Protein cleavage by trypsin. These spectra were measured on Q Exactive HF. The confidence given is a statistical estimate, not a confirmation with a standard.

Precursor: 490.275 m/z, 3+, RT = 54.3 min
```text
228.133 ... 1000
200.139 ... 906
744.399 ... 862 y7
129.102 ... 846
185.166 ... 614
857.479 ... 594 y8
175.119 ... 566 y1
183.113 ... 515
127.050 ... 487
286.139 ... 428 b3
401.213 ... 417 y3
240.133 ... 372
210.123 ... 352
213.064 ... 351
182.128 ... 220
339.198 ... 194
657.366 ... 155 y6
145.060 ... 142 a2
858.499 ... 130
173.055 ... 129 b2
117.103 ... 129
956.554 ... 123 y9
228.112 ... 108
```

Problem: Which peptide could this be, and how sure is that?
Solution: GDLVQVISGAKPER, 99%

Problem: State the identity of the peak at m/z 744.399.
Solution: m/z: 744.399 | Ion: y7 | Description: the last 7 residues (SGAKPER), charge 1+